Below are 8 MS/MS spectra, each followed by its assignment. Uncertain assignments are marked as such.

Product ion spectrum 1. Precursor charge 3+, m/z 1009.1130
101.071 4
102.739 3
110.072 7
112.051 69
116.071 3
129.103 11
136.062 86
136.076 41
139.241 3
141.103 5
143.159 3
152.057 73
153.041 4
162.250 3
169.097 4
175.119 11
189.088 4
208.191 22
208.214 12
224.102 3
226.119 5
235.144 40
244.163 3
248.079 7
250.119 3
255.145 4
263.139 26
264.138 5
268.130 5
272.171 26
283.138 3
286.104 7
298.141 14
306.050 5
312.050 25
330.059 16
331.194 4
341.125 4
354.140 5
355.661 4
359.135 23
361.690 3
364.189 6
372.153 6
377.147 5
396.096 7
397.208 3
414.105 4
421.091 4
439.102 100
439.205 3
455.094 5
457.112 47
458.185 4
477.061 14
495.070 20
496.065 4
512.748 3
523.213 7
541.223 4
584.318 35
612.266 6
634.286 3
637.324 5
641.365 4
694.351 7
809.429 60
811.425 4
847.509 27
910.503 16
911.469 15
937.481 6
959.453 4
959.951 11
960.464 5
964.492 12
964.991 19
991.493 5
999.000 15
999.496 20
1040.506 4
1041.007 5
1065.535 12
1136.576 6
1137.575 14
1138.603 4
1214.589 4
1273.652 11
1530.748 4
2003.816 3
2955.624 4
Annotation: nothing assigned
Interpretation: not identified
Precursor neutral mass: 3024.317 Da

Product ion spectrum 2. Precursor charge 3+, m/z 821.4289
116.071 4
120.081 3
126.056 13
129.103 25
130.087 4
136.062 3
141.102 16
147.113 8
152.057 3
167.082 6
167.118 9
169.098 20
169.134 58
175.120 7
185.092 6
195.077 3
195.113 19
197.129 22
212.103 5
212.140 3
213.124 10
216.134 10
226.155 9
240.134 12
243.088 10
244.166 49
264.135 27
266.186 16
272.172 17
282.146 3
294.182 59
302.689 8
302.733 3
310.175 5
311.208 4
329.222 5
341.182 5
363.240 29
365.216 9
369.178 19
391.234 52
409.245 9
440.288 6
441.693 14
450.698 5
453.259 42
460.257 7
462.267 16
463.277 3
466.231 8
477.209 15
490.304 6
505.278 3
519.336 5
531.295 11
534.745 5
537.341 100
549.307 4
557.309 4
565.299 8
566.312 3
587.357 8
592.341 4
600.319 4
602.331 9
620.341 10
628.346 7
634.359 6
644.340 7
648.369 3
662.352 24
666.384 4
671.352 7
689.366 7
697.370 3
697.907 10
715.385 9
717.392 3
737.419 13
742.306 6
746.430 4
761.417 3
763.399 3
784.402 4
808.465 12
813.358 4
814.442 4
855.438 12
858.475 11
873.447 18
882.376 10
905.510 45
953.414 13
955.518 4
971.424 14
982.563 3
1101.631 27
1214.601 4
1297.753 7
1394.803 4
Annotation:
147.113 → y(1)
244.166 → y(2)
440.288 → y(4)
537.341 → y(5)
666.384 → y(6)
737.419 → y(7)
808.465 → y(8)
905.510 → y(9)
453.259 → y(9)(2+)
1101.631 → y(11)
1297.753 → y(13)
1394.803 → y(14)
697.907 → y(14)(2+)
746.430 → y(15)(2+)
185.092 → b(2)
813.358 → b(8)
971.424 → b(10)
129.103 → y(1)-H2O
130.087 → y(1)-NH3
226.155 → y(2)-H2O
648.369 → y(6)-H2O
592.341 → y(12)-NH3(2+)
167.082 → b(2)-H2O
644.340 → b(7)-H3PO4
715.385 → b(8)-H3PO4
882.376 → b(9)-H2O
873.447 → b(10)-H3PO4
953.414 → b(10)-H2O
240.134 → PAA internal
294.182 → PPV internal
365.216 → PPVA internal
369.178 → PAAE internal
391.234 → PPPV internal
462.267 → PPPVA internal
466.231 → PAAEP internal
490.304 → PPVPV internal
549.307 → PPPVAS internal
565.299 → PVPAAE internal
587.357 → PPPVPV internal
463.277 → PPPVA internal M+1
566.312 → PVPAAE internal M+1
Interpretation: SPS[+79.9663]PPPVASAPPPVPVPAAEPPVPK, less likely / SPSPPPVAS[+79.9663]APPPVPVPAAEPPVPK, less likely / S[+79.9663]PSPPPVASAPPPVPVPAAEPPVPK, less likely
Precursor neutral mass: 2461.265 Da

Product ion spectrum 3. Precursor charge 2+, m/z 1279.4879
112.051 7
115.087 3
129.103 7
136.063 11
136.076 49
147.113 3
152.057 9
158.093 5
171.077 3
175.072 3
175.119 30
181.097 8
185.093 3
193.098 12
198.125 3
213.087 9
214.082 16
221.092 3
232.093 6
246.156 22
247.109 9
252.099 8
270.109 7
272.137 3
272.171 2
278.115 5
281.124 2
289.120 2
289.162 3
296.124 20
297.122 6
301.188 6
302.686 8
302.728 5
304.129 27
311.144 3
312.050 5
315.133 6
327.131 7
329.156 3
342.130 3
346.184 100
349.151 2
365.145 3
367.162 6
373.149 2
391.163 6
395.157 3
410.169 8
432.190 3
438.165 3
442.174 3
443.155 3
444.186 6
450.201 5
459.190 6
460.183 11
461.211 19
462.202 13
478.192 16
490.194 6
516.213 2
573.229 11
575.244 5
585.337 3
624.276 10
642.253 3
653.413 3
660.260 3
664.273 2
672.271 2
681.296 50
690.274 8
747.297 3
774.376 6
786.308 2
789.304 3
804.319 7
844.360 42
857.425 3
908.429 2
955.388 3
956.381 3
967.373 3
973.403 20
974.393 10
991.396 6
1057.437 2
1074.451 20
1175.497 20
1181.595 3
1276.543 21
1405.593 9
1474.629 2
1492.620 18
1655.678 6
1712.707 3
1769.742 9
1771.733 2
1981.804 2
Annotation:
175.119 → y(1)
289.162 → y(2)
346.184 → y(3)
461.211 → y(4)
624.276 → y(5)
681.296 → y(6)
844.360 → y(7)
973.403 → y(8)
1074.451 → y(9)
1175.497 → y(10)
1276.543 → y(11)
1405.593 → y(12)
1492.620 → y(13)
1655.678 → y(14)
1712.707 → y(15)
1769.742 → y(16)
1981.804 → y(18)
175.072 → b(2)
232.093 → b(3)
395.157 → b(4)
158.093 → y(1)-NH3
272.137 → y(2)-NH3
329.156 → y(3)-NH3
444.186 → y(4)-NH3
664.273 → y(6)-NH3
955.388 → y(8)-H2O
956.381 → y(8)-NH3
214.082 → b(3)-H2O
478.192 → b(5)-H3PO4
575.244 → b(6)-H3PO4
690.274 → b(7)-H3PO4
747.297 → b(8)-H3PO4
804.319 → b(9)-H3PO4
967.373 → b(10)-H3PO4
367.162 → a(4)
185.093 → PD-CO internal
193.098 → GY-CO internal
213.087 → PD internal
221.092 → GY internal
270.109 → PDG internal
278.115 → GGY internal
327.131 → PDGG internal
365.145 → GGYS internal
490.194 → PDGGY internal
136.076 → immonium Y
974.393 → y(8) M+1
Interpretation: SSGYT[+79.9663]PDGGYSETTTEYGYDGNR picked at isotope +1, almost certain
Mods: phosphorylation on T5
Share of listed intensity explained: 66%
Precursor neutral mass: 2556.961 Da (M+1 peak)

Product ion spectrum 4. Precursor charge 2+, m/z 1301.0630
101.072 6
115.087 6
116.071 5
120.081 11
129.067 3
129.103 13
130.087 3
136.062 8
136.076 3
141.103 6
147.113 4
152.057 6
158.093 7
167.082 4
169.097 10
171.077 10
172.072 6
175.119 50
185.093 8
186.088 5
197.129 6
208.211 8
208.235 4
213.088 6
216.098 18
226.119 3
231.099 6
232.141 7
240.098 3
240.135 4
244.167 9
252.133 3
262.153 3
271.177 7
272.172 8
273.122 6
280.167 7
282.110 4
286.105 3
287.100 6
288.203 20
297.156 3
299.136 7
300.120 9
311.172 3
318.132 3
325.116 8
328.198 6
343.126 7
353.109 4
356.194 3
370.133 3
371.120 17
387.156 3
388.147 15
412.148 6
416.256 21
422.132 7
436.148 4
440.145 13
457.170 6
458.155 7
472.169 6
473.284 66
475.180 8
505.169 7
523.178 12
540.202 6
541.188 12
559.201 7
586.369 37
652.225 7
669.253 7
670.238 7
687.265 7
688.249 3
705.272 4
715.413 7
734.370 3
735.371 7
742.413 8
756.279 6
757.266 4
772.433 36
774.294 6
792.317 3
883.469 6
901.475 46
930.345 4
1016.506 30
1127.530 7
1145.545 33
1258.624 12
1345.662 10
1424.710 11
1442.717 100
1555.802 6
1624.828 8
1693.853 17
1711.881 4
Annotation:
175.119 → y(1)
288.203 → y(2)
473.284 → y(4)
586.369 → y(5)
715.413 → y(6)
772.433 → y(7)
901.475 → y(8)
1016.506 → y(9)
1145.545 → y(10)
1258.624 → y(11)
1345.662 → y(12)
1442.717 → y(13)
1555.802 → y(14)
216.098 → b(2)
273.122 → b(3)
388.147 → b(4)
475.180 → b(5)
705.272 → b(7)
158.093 → y(1)-NH3
271.177 → y(2)-NH3
883.469 → y(8)-H2O
1127.530 → y(10)-H2O
1424.710 → y(13)-H2O
1624.828 → y(15)-H3PO4
370.133 → b(4)-H2O
371.120 → b(4)-NH3
457.170 → b(5)-H2O
458.155 → b(5)-NH3
559.201 → b(6)-NH3
687.265 → b(7)-H2O
688.249 → b(7)-NH3
774.294 → b(8)-H2O
167.082 → PS-H2O internal
172.072 → NG internal
185.093 → PS internal
186.088 → GQ internal
213.088 → TE-H2O internal
231.099 → TE internal
287.100 → NGD internal
300.120 → STE-H2O internal
318.132 → STE internal
101.072 → immonium Q
Interpretation: TNGDSTESSS[+79.9663]LPSLEDEGEIGQLR, more likely than not / TNGDSTESS[+79.9663]SLPSLEDEGEIGQLR, less likely / TNGDSTES[+79.9663]SSLPSLEDEGEIGQLR, less likely
Precursor neutral mass: 2600.111 Da

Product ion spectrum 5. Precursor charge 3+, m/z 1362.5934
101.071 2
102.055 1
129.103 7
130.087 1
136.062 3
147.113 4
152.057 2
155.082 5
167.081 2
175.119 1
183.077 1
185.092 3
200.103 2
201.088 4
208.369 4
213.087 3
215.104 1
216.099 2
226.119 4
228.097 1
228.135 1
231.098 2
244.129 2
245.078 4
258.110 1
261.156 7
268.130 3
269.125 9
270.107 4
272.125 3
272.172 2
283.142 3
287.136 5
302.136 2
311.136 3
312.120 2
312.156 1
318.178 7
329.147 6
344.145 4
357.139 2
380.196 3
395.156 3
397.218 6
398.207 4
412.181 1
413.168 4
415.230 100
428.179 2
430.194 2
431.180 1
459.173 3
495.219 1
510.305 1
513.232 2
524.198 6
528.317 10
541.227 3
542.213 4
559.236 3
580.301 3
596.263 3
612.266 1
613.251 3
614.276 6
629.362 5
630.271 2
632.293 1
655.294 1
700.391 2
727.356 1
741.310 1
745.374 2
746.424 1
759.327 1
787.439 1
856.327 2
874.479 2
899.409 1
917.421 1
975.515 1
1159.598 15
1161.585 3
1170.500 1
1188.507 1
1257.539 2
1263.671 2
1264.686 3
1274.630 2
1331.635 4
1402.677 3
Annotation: nothing assigned
Interpretation: no reliable match
Precursor neutral mass: 4084.758 Da

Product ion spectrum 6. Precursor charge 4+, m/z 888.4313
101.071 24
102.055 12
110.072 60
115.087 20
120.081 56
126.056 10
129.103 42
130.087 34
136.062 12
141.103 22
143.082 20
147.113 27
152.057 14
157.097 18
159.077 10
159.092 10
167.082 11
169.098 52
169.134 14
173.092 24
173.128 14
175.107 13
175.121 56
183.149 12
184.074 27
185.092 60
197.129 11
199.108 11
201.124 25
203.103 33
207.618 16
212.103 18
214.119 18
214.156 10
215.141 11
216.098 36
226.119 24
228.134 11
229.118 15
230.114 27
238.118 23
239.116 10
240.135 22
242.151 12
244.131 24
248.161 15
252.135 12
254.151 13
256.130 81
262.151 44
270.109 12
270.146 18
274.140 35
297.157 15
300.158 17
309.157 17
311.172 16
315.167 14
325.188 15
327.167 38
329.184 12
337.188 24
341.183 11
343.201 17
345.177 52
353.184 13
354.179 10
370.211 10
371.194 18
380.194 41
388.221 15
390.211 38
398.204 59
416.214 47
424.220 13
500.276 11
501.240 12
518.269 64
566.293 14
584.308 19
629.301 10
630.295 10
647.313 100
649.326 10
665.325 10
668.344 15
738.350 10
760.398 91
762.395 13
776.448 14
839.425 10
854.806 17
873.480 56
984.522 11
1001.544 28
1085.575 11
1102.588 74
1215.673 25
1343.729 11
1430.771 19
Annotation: nothing assigned
Interpretation: unknown
Precursor neutral mass: 3549.696 Da

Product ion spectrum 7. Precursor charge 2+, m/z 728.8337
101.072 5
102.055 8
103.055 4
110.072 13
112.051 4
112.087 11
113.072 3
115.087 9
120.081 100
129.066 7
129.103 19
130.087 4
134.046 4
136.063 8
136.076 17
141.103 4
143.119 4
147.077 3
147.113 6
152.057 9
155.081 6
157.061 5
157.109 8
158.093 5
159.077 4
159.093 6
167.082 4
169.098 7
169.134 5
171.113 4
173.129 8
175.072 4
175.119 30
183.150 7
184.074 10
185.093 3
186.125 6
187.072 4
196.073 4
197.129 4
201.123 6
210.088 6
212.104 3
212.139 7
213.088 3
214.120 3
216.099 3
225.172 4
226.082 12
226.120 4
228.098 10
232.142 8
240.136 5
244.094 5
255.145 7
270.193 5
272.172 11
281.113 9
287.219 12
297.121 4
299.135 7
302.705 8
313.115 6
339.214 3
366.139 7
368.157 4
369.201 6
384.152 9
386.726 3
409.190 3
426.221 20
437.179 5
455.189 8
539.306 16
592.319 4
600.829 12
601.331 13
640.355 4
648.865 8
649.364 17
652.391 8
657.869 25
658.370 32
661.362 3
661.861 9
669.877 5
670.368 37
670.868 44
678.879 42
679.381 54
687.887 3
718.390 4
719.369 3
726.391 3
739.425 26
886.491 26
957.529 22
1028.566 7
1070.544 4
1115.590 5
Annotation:
175.119 → y(1)
232.142 → y(2)
369.201 → y(3)
426.221 → y(4)
539.306 → y(5)
652.391 → y(6)
739.425 → y(7)
886.491 → y(8)
957.529 → y(9)
1028.566 → y(10)
1115.590 → y(11)
157.109 → y(1)-H2O
158.093 → y(1)-NH3
157.061 → b(2)-H3PO4
244.094 → b(3)-H3PO4
110.072 → immonium H
112.087 → immonium R-NH3
120.081 → immonium F
Interpretation: S[+79.9663]SSSAAFSLLGHGR, more likely than not / SSS[+79.9663]SAAFSLLGHGR, less likely / SS[+79.9663]SSAAFSLLGHGR, less likely
Precursor neutral mass: 1455.653 Da

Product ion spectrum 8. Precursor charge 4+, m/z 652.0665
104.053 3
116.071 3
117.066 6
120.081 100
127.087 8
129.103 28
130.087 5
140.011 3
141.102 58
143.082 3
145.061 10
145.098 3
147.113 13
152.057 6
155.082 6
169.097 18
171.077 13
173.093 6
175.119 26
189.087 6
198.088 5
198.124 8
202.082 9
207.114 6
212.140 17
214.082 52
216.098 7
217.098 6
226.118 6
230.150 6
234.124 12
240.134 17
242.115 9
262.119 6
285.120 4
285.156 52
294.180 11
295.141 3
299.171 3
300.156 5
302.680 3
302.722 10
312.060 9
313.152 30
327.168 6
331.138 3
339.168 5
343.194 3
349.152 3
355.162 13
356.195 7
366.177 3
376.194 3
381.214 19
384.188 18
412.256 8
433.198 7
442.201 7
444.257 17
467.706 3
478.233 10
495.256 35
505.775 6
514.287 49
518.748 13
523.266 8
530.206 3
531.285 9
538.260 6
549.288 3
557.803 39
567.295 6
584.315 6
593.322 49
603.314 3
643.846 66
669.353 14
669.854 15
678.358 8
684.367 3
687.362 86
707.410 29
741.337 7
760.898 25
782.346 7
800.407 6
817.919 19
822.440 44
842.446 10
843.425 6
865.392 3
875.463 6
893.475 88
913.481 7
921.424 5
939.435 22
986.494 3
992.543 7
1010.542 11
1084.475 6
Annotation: nothing assigned
Interpretation: no reliable match
Precursor neutral mass: 2604.237 Da

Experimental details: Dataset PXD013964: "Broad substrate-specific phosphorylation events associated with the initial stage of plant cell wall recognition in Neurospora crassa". The sample comes from Neurospora crassa. The mass spectrometer used for acquisition was Q Exactive.